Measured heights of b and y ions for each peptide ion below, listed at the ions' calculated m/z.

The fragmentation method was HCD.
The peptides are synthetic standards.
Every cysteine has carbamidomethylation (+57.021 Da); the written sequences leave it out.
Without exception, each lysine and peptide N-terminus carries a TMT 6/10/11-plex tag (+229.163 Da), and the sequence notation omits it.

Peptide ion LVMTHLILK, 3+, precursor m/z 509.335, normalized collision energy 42
343.254/0.320 b1
376.276/0.650 y1
406.239/0.280 b5++
442.323/0.560 b2
462.781/0.030 b6++
489.360/0.830 y2
573.363/0.740 b3
602.444/0.590 y3
674.411/1.000 b4
715.528/0.220 y4
811.470/0.080 b5
852.587/0.010 y5

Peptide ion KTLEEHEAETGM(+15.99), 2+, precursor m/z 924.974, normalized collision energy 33
166.053/0.060 y1
223.075/0.060 y2
324.122/0.080 y3
453.165/0.010 y4
524.202/0.020 y5
587.428/0.080 b1
598.856/0.420 b6++
653.245/0.020 y6
663.377/1.000 b7++
688.476/0.030 b2
698.895/0.810 b8++
763.417/0.990 b9++
790.304/0.050 y7
801.560/0.050 b3
813.941/0.320 b10++
842.451/0.270 b11++
930.602/0.150 b4
1059.645/0.160 b5
1196.704/0.080 b6
1325.747/0.060 b7
1396.784/0.020 b8

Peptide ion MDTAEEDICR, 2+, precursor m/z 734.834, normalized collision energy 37
175.119/1.000 y1
335.150/0.200 y2
361.211/0.080 b1
448.234/0.560 y3
476.238/0.340 b2
563.261/0.140 y4
577.285/0.100 b3
648.322/0.270 b4
692.303/0.090 y5
777.365/0.170 b5
892.383/0.040 y7
906.408/0.090 b6
993.431/0.310 y8
1021.435/0.610 b7
1108.458/0.100 y9
1134.519/0.070 b8
1294.549/0.070 b9

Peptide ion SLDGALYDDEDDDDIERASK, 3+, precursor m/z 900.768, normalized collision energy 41
317.202/0.660 b1
345.727/0.250 y4++
376.276/0.620 y1
410.248/0.080 y5++
430.286/0.240 b2
463.308/0.450 y2
466.790/0.620 y6++
524.303/0.470 y7++
534.345/0.530 y3
545.313/1.000 b3
581.817/0.260 y8++
602.335/0.480 b4
639.330/0.320 y9++
673.372/0.760 b5
761.365/0.090 y11++
786.456/0.390 b6
818.879/0.120 y12++
932.573/0.100 y6
949.519/0.120 b7
1047.600/0.080 y7
1064.546/0.100 b8
1277.653/0.070 y9

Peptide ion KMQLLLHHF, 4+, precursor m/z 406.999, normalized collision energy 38
166.086/0.020 y1
294.218/0.250 b1++
303.145/0.410 y2
359.738/0.470 b2++
423.767/1.000 b3++
440.204/0.080 y3
480.309/0.190 b4++
536.851/0.050 b5++
553.288/0.040 y4
587.428/0.020 b1
593.393/0.020 b6++
666.372/0.010 y5
718.469/0.010 b2
846.527/0.010 b3

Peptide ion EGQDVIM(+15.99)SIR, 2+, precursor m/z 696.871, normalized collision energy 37
175.119/0.430 y1
288.203/0.110 y2
359.213/0.320 b1
375.235/0.130 y3
416.234/0.100 b2
489.258/0.010 y8++
544.293/0.110 b3
635.354/0.020 y5
659.320/1.000 b4
734.423/0.060 y6
758.388/0.630 b5
871.472/0.330 b6
1018.508/0.050 b7
1034.530/0.030 y9
1105.540/0.020 b8

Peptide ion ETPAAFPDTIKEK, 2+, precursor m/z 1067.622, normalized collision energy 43
359.213/1.000 b1
376.276/0.260 y1
460.260/0.520 b2
505.318/0.160 y2
557.313/0.040 b3
596.371/0.020 y6++
628.350/0.390 b4
644.897/0.060 y7++
699.387/0.310 b5
846.456/0.100 b6
862.576/0.180 y3
975.660/0.030 y4
1058.536/0.030 b8
1076.708/0.100 y5
1288.788/0.110 y7
1435.856/0.020 y8

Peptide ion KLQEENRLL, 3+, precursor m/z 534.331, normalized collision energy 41
132.102/0.160 y1
245.186/0.160 y2
294.218/0.520 b1++
350.760/0.520 b2++
401.287/0.280 y3
414.789/0.880 b3++
479.310/1.000 b4++
515.330/0.640 y4
543.832/0.680 b5++
600.853/0.880 b6++
644.373/0.400 y5
773.415/0.200 y6
901.474/0.320 y7
1014.558/0.320 y8

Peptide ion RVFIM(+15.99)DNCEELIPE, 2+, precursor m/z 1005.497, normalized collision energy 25
245.113/0.530 y2
358.197/0.030 y3
705.839/0.020 b9++
770.360/0.200 b10++
826.902/0.770 b11++
883.444/1.000 b12++
931.971/0.010 b13++
1007.555/0.030 b6
1765.881/0.020 b12